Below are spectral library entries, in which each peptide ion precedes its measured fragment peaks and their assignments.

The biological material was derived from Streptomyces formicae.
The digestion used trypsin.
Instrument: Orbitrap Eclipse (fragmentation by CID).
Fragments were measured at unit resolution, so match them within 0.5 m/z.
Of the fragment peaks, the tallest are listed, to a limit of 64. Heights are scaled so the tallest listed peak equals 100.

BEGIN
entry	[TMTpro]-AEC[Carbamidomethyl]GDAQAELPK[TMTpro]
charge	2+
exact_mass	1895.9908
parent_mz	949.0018
  m/z:376.2; RelativeIntensity:4; annotation:b1
  m/z:451.3; RelativeIntensity:10; annotation:y1
  m/z:505.3; RelativeIntensity:5; annotation:b2
  m/z:545.2; RelativeIntensity:2
  m/z:547.2; RelativeIntensity:2
  m/z:548.4; RelativeIntensity:88; annotation:y2
  m/z:549.3; RelativeIntensity:2; annotation:y2 iso1
  m/z:549.7; RelativeIntensity:3
  m/z:554.3; RelativeIntensity:2
  m/z:661.5; RelativeIntensity:18; annotation:y3
  m/z:665.3; RelativeIntensity:4; annotation:b3
  m/z:722.4; RelativeIntensity:2; annotation:b4
  m/z:772.5; RelativeIntensity:2; annotation:y4-H2O
  m/z:790.5; RelativeIntensity:10; annotation:y4
  m/z:837.3; RelativeIntensity:44; annotation:b5
  m/z:838.4; RelativeIntensity:3; annotation:b5 iso1
  m/z:861.5; RelativeIntensity:14; annotation:y5
  m/z:871.2; RelativeIntensity:2
  m/z:903.5; RelativeIntensity:2
  m/z:908.4; RelativeIntensity:11; annotation:b6
  m/z:916.8; RelativeIntensity:2
  m/z:917.9; RelativeIntensity:2
  m/z:923.9; RelativeIntensity:2
  m/z:926.2; RelativeIntensity:2
  m/z:926.9; RelativeIntensity:2
  m/z:927.5; RelativeIntensity:2
  m/z:931.4; RelativeIntensity:5
  m/z:932.4; RelativeIntensity:2
  m/z:940.0; RelativeIntensity:4; annotation:parent-H2O²⁺
  m/z:940.5; RelativeIntensity:2
  m/z:972.5; RelativeIntensity:2
  m/z:989.5; RelativeIntensity:3; annotation:y6
  m/z:1036.4; RelativeIntensity:23; annotation:b7
  m/z:1037.4; RelativeIntensity:2; annotation:b7 iso1
  m/z:1060.6; RelativeIntensity:27; annotation:y7
  m/z:1061.6; RelativeIntensity:3; annotation:y7 iso1
  m/z:1107.5; RelativeIntensity:20; annotation:b8
  m/z:1108.3; RelativeIntensity:2; annotation:b8 iso1
  m/z:1192.5; RelativeIntensity:2
  m/z:1208.5; RelativeIntensity:2
  m/z:1232.7; RelativeIntensity:4; annotation:y9
  m/z:1236.5; RelativeIntensity:52; annotation:b9
  m/z:1237.5; RelativeIntensity:7; annotation:b9 iso1
  m/z:1321.7; RelativeIntensity:5; annotation:a10
  m/z:1331.6; RelativeIntensity:2; annotation:b10-H2O
  m/z:1332.5; RelativeIntensity:3
  m/z:1348.6; RelativeIntensity:2
  m/z:1349.3; RelativeIntensity:5
  m/z:1349.6; RelativeIntensity:100; annotation:b10
  m/z:1350.1; RelativeIntensity:6
  m/z:1350.6; RelativeIntensity:16
  m/z:1392.7; RelativeIntensity:7; annotation:y10
  m/z:1446.7; RelativeIntensity:3; annotation:b11
  m/z:1521.7; RelativeIntensity:6; annotation:y11
  m/z:1667.8; RelativeIntensity:5
  m/z:1722.7; RelativeIntensity:3
  m/z:1735.8; RelativeIntensity:5
  m/z:1736.8; RelativeIntensity:14
  m/z:1737.9; RelativeIntensity:4
  m/z:1738.8; RelativeIntensity:7
  m/z:1739.8; RelativeIntensity:14
  m/z:1740.8; RelativeIntensity:14
  m/z:1741.8; RelativeIntensity:14
  m/z:1742.9; RelativeIntensity:11
END
Posterior probability: 0.99

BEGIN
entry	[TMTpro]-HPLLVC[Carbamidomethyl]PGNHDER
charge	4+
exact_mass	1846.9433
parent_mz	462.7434
  m/z:175.2; RelativeIntensity:7; annotation:y1
  m/z:183.1; RelativeIntensity:9
  m/z:211.2; RelativeIntensity:8
  m/z:304.2; RelativeIntensity:57; annotation:y2
  m/z:305.1; RelativeIntensity:18
  m/z:312.7; RelativeIntensity:46
  m/z:313.3; RelativeIntensity:11
  m/z:323.2; RelativeIntensity:9
  m/z:326.6; RelativeIntensity:20
  m/z:327.2; RelativeIntensity:9
  m/z:363.2; RelativeIntensity:14
  m/z:365.3; RelativeIntensity:10
  m/z:380.2; RelativeIntensity:34
  m/z:383.2; RelativeIntensity:18; annotation:b4²⁺
  m/z:389.2; RelativeIntensity:9
  m/z:412.7; RelativeIntensity:12; annotation:y7²⁺
  m/z:414.2; RelativeIntensity:9; annotation:a1
  m/z:419.2; RelativeIntensity:8; annotation:y3
  m/z:421.7; RelativeIntensity:10
  m/z:425.2; RelativeIntensity:11
  m/z:435.7; RelativeIntensity:8
  m/z:436.7; RelativeIntensity:17
  m/z:441.4; RelativeIntensity:7
  m/z:442.2; RelativeIntensity:100; annotation:b1
  m/z:443.2; RelativeIntensity:12; annotation:b1 iso1
  m/z:453.8; RelativeIntensity:32
  m/z:454.2; RelativeIntensity:52
  m/z:469.4; RelativeIntensity:17
  m/z:469.8; RelativeIntensity:25
  m/z:484.2; RelativeIntensity:11
  m/z:492.7; RelativeIntensity:20; annotation:y8²⁺
  m/z:493.2; RelativeIntensity:11
  m/z:504.8; RelativeIntensity:49
  m/z:505.3; RelativeIntensity:62
  m/z:505.8; RelativeIntensity:18
  m/z:506.3; RelativeIntensity:8
  m/z:509.8; RelativeIntensity:10
  m/z:512.7; RelativeIntensity:16; annotation:b6²⁺
  m/z:515.6; RelativeIntensity:37
  m/z:516.0; RelativeIntensity:55; annotation:b11³⁺
  m/z:532.7; RelativeIntensity:8
  m/z:542.2; RelativeIntensity:11; annotation:y9²⁺
  m/z:552.3; RelativeIntensity:9
  m/z:556.3; RelativeIntensity:9; annotation:y4
  m/z:558.3; RelativeIntensity:12
  m/z:558.8; RelativeIntensity:19
  m/z:561.3; RelativeIntensity:11; annotation:b7²⁺
  m/z:561.8; RelativeIntensity:28
  m/z:563.0; RelativeIntensity:16
  m/z:564.3; RelativeIntensity:21
  m/z:598.8; RelativeIntensity:63; annotation:y10²⁺
  m/z:599.3; RelativeIntensity:35
  m/z:611.3; RelativeIntensity:12
  m/z:618.9; RelativeIntensity:24
  m/z:619.5; RelativeIntensity:8
  m/z:646.8; RelativeIntensity:8
  m/z:655.3; RelativeIntensity:16; annotation:y11²⁺
  m/z:655.8; RelativeIntensity:10
  m/z:703.9; RelativeIntensity:8; annotation:y12²⁺
  m/z:725.3; RelativeIntensity:13
  m/z:726.4; RelativeIntensity:11
  m/z:777.4; RelativeIntensity:8
  m/z:824.3; RelativeIntensity:25; annotation:y7
  m/z:893.3; RelativeIntensity:7
END
Posterior probability: 0.99

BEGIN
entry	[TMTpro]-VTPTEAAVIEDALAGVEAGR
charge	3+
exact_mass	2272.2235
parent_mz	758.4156
  m/z:272.2; RelativeIntensity:12
  m/z:303.2; RelativeIntensity:7; annotation:y3
  m/z:371.3; RelativeIntensity:6
  m/z:432.2; RelativeIntensity:27; annotation:y4
  m/z:447.3; RelativeIntensity:4
  m/z:452.2; RelativeIntensity:7
  m/z:487.8; RelativeIntensity:16; annotation:b7²⁺
  m/z:505.3; RelativeIntensity:4; annotation:b2
  m/z:531.3; RelativeIntensity:12; annotation:y5
  m/z:537.3; RelativeIntensity:24; annotation:b8²⁺
  m/z:548.4; RelativeIntensity:7
  m/z:584.9; RelativeIntensity:5
  m/z:588.3; RelativeIntensity:85; annotation:y6
  m/z:589.3; RelativeIntensity:13; annotation:y6 iso1
  m/z:594.0; RelativeIntensity:41; annotation:b9²⁺
  m/z:634.4; RelativeIntensity:5
  m/z:645.4; RelativeIntensity:8
  m/z:658.3; RelativeIntensity:9; annotation:b10²⁺
  m/z:659.4; RelativeIntensity:27; annotation:y7
  m/z:660.3; RelativeIntensity:7; annotation:y7 iso1
  m/z:663.4; RelativeIntensity:5
  m/z:684.3; RelativeIntensity:7
  m/z:684.9; RelativeIntensity:22
  m/z:697.9; RelativeIntensity:10
  m/z:709.7; RelativeIntensity:7
  m/z:712.3; RelativeIntensity:7
  m/z:715.8; RelativeIntensity:9; annotation:b11²⁺
  m/z:716.1; RelativeIntensity:6
  m/z:727.5; RelativeIntensity:10
  m/z:730.5; RelativeIntensity:7
  m/z:736.9; RelativeIntensity:10
  m/z:740.4; RelativeIntensity:16
  m/z:741.6; RelativeIntensity:4
  m/z:746.5; RelativeIntensity:4
  m/z:772.5; RelativeIntensity:7; annotation:y8
  m/z:807.5; RelativeIntensity:8
  m/z:807.9; RelativeIntensity:52; annotation:b13²⁺
  m/z:808.4; RelativeIntensity:27
  m/z:843.5; RelativeIntensity:100; annotation:y9
  m/z:844.1; RelativeIntensity:43
  m/z:847.0; RelativeIntensity:7
  m/z:847.4; RelativeIntensity:5
  m/z:872.0; RelativeIntensity:24; annotation:b15²⁺
  m/z:872.5; RelativeIntensity:15
  m/z:921.5; RelativeIntensity:49; annotation:b16²⁺
  m/z:922.1; RelativeIntensity:28
  m/z:958.5; RelativeIntensity:6; annotation:y10
  m/z:974.6; RelativeIntensity:4; annotation:b7
  m/z:984.5; RelativeIntensity:10
  m/z:985.0; RelativeIntensity:4
  m/z:985.9; RelativeIntensity:10; annotation:b17²⁺
  m/z:986.5; RelativeIntensity:5
  m/z:1012.5; RelativeIntensity:9; annotation:b18-H2O²⁺
  m/z:1021.6; RelativeIntensity:11; annotation:b18²⁺
  m/z:1022.0; RelativeIntensity:11
  m/z:1050.0; RelativeIntensity:5; annotation:b19²⁺
  m/z:1068.5; RelativeIntensity:8
  m/z:1069.5; RelativeIntensity:15; annotation:y11-H2O
  m/z:1073.6; RelativeIntensity:11; annotation:b8
  m/z:1087.6; RelativeIntensity:5; annotation:y11
  m/z:1145.6; RelativeIntensity:8
  m/z:1243.7; RelativeIntensity:6
  m/z:1244.7; RelativeIntensity:26
  m/z:1267.7; RelativeIntensity:7
END
Posterior probability: 0.99

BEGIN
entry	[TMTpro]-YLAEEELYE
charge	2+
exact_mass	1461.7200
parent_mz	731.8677
  m/z:311.1; RelativeIntensity:12; annotation:y2
  m/z:424.2; RelativeIntensity:2; annotation:y3
  m/z:520.2; RelativeIntensity:8
  m/z:520.7; RelativeIntensity:1
  m/z:553.3; RelativeIntensity:1
  m/z:562.4; RelativeIntensity:1
  m/z:576.8; RelativeIntensity:64
  m/z:581.4; RelativeIntensity:1; annotation:b2
  m/z:616.8; RelativeIntensity:1
  m/z:644.3; RelativeIntensity:1
  m/z:652.4; RelativeIntensity:1; annotation:b3
  m/z:657.2; RelativeIntensity:1
  m/z:657.7; RelativeIntensity:2
  m/z:658.4; RelativeIntensity:100
  m/z:659.3; RelativeIntensity:1
  m/z:666.3; RelativeIntensity:9
  m/z:713.9; RelativeIntensity:4
  m/z:781.4; RelativeIntensity:1; annotation:b4
  m/z:910.4; RelativeIntensity:2; annotation:b5
  m/z:1039.6; RelativeIntensity:10; annotation:b6
  m/z:1152.6; RelativeIntensity:39; annotation:b7
  m/z:1153.6; RelativeIntensity:5; annotation:b7 iso1
  m/z:1232.6; RelativeIntensity:2
END
Posterior probability: 0.99

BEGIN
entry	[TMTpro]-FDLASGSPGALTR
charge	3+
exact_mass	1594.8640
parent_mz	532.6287
  m/z:276.1; RelativeIntensity:5; annotation:y2
  m/z:307.7; RelativeIntensity:41; annotation:y6²⁺
  m/z:308.3; RelativeIntensity:7
  m/z:340.6; RelativeIntensity:5
  m/z:342.2; RelativeIntensity:8; annotation:y7-H2O²⁺
  m/z:351.1; RelativeIntensity:5; annotation:y7²⁺
  m/z:361.2; RelativeIntensity:29
  m/z:362.2; RelativeIntensity:8
  m/z:370.7; RelativeIntensity:8; annotation:y8-H2O²⁺
  m/z:376.1; RelativeIntensity:27
  m/z:376.6; RelativeIntensity:7
  m/z:379.8; RelativeIntensity:3; annotation:y8²⁺
  m/z:389.2; RelativeIntensity:5; annotation:y3
  m/z:405.7; RelativeIntensity:4
  m/z:410.9; RelativeIntensity:5
  m/z:414.3; RelativeIntensity:21; annotation:y9-H2O²⁺
  m/z:419.7; RelativeIntensity:18; annotation:b5²⁺
  m/z:420.2; RelativeIntensity:7
  m/z:423.2; RelativeIntensity:13; annotation:y9²⁺
  m/z:423.7; RelativeIntensity:5
  m/z:439.1; RelativeIntensity:31; annotation:b6-H2O²⁺
  m/z:439.7; RelativeIntensity:8
  m/z:448.2; RelativeIntensity:9; annotation:b6²⁺
  m/z:449.7; RelativeIntensity:8
  m/z:450.3; RelativeIntensity:3
  m/z:458.7; RelativeIntensity:4; annotation:y10²⁺
  m/z:468.8; RelativeIntensity:4
  m/z:477.9; RelativeIntensity:29
  m/z:482.7; RelativeIntensity:18; annotation:b7-H2O²⁺
  m/z:483.3; RelativeIntensity:7
  m/z:489.4; RelativeIntensity:5
  m/z:491.7; RelativeIntensity:74; annotation:b7²⁺
  m/z:492.3; RelativeIntensity:22
  m/z:506.4; RelativeIntensity:6
  m/z:517.2; RelativeIntensity:14; annotation:y5
  m/z:520.7; RelativeIntensity:100
  m/z:521.4; RelativeIntensity:4
  m/z:523.8; RelativeIntensity:4
  m/z:526.6; RelativeIntensity:11; annotation:parent-H2O³⁺
  m/z:567.3; RelativeIntensity:10; annotation:b2
  m/z:604.3; RelativeIntensity:3
  m/z:614.4; RelativeIntensity:74; annotation:y6
  m/z:615.3; RelativeIntensity:15; annotation:y6 iso1
  m/z:660.8; RelativeIntensity:3
  m/z:680.4; RelativeIntensity:27; annotation:b3
  m/z:681.4; RelativeIntensity:7; annotation:b3 iso1
  m/z:701.5; RelativeIntensity:11; annotation:y7
  m/z:702.3; RelativeIntensity:3; annotation:y7 iso1
  m/z:703.5; RelativeIntensity:24
  m/z:704.4; RelativeIntensity:13
  m/z:740.4; RelativeIntensity:6
  m/z:751.5; RelativeIntensity:30; annotation:b4
  m/z:752.4; RelativeIntensity:8; annotation:b4 iso1
  m/z:758.4; RelativeIntensity:15; annotation:y8
  m/z:759.4; RelativeIntensity:5; annotation:y8 iso1
  m/z:827.4; RelativeIntensity:17; annotation:y9-H2O
  m/z:828.5; RelativeIntensity:6
  m/z:838.5; RelativeIntensity:6; annotation:b5
  m/z:845.4; RelativeIntensity:10; annotation:y9
  m/z:846.4; RelativeIntensity:4; annotation:y9 iso1
  m/z:895.5; RelativeIntensity:4; annotation:b6
  m/z:964.4; RelativeIntensity:6
  m/z:982.5; RelativeIntensity:12; annotation:b7
  m/z:983.6; RelativeIntensity:3; annotation:b7 iso1
END
Posterior probability: 0.99